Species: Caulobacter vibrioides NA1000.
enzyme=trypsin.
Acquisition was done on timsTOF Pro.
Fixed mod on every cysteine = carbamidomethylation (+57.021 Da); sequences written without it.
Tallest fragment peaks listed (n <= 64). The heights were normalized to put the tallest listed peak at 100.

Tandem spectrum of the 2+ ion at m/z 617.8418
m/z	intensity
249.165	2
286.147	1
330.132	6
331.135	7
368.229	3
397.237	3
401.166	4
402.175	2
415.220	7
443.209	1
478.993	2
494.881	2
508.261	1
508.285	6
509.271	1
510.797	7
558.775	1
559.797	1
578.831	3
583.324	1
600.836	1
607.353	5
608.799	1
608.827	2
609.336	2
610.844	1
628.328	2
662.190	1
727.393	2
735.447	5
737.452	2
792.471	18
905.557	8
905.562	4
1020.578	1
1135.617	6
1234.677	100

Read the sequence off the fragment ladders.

Precursor at m/z 617.8418 and 2+, hence neutral mass 1233.669 Da.

y ladder, read from the C-terminal end, beginning with water plus a proton (19.018):
y ion 508.285: +489.267 = a gap, left open
y ion 607.353: +99.068 = V
y ion 735.447: +128.094 = K
y ion 792.471: +57.024 = G
y ion 905.557: +113.086 = L/I
y ion 1020.578: +115.021 = D
y ion 1135.617: +115.039 = D
From the end of the y ladder to the whole peptide (MH+): 99.06 = V

b ions in order from the N-terminus, measured from a proton (1.007):
b ion 330.132: +329.125 = a gap, left open
b ion 443.209: +113.077 = L/I
b ion 628.328: +185.119 = a gap that could be G + K
b ion 727.393: +99.065 = V
Gap from the last b ion to MH+ - H2O: 489.27 = a gap, left open

These singly charged ions give only part of the sequence: VDDLGKV<489.267>. Leu and Ile weigh the same, so both are written L.

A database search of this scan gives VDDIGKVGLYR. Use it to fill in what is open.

Gap 489.267 -> GLYR (489.270)
The whole peptide comes to 1233.672 Da, against 1233.669 measured.

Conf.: 99%
Explained peaks: 330.132 b3 | 368.229 y6++ | 401.166 int(DDIG) | 415.220 a4 | 443.209 b4 | 508.285 y4 | 510.797 y9++ | 559.797 y10-NH3++ | 607.353 y5 | 608.827 parent-H2O++ | 609.336 parent-NH3++ | 628.328 b6 | 727.393 b7 | 735.447 y6 | 792.471 y7 | 905.557 y8 | 1020.578 y9 | 1135.617 y10 | 1234.677 parent